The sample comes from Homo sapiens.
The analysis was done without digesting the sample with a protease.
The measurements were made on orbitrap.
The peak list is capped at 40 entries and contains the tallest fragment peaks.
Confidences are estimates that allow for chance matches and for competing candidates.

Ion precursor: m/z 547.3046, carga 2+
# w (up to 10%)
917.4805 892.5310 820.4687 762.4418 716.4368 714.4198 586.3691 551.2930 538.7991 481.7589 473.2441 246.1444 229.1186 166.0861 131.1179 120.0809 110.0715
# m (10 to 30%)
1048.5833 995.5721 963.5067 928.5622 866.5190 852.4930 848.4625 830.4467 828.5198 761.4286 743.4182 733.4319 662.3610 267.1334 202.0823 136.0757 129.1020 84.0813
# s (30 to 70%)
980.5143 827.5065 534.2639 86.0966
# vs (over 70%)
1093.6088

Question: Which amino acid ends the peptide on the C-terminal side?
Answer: Leucine or isoleucine (L/I).

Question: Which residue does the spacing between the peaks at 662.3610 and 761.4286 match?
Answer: Observed 99.0676, residue mass 99.0684, matched to valine (V).

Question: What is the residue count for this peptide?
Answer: Length: 9 residues.

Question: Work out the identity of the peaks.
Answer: immonium K-NH3 84.0813, immonium L/I 86.0966, immonium Y 136.0757, y2-NH3 229.1186, y2 246.1444, b8-NH3++ 473.2441, b8++ 481.7589, b4 534.2639, b5 662.3610, a6 733.4319, b6-H2O 743.4182, b6 761.4286, a7 820.4687, b7-H2O 830.4467, b7 848.4625

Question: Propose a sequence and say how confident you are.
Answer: RYVDKVSNL - near certain

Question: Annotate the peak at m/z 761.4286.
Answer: The ion at m/z 761.4286 is b6, corresponding to the first 6 residues (RYVDKV), charge 1+.

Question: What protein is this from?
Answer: Probable RNA/DNA demethylase ALKBH6 (ALKBH6, Q3KRA9), residues 81 to 89.